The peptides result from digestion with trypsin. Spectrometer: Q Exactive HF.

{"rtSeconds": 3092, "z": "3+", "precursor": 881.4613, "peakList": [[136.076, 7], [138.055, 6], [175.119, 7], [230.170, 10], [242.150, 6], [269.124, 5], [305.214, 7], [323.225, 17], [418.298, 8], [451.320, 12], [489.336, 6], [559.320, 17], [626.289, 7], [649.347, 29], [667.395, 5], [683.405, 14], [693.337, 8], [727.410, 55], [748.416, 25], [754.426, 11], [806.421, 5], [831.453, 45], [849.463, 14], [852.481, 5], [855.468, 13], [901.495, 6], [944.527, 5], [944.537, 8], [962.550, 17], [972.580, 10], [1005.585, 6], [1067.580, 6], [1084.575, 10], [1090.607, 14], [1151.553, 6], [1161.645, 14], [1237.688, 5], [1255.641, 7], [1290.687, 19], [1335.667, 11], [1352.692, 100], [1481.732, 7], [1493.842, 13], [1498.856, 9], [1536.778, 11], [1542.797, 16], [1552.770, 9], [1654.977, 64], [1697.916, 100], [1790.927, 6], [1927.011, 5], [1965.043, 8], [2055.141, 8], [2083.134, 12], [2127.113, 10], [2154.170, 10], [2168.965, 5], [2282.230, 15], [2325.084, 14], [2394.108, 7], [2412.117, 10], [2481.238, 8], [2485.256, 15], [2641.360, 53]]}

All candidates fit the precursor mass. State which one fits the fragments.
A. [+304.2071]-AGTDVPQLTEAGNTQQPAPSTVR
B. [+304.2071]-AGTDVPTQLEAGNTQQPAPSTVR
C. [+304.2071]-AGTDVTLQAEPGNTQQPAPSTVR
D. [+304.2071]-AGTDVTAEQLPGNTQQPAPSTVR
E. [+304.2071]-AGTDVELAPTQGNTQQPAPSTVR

Candidate C. Count the b and y ions that match: 8 for A, 8 for B, 16 for C, 11 for D and 8 for E.

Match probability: 99%
Interpreted peaks: 175.119: y1; 559.320: y5; 727.410: y7; 855.468: y8; 1084.575: y10; 1255.641: y12; 1352.692: y13; 1481.732: y14; 1552.770: y15; 649.347: b4; 748.416: b5; 849.463: b6; 962.550: b7; 1090.607: b8; 1161.645: b9; 1290.687: b10; 1335.667: y13-NH3; 831.453: b6-H2O; 944.537: b7-H2O; 242.150: internal LQ; 269.124: internal PGN; 626.289: internal PGNTQQ; 305.214: cleaved tag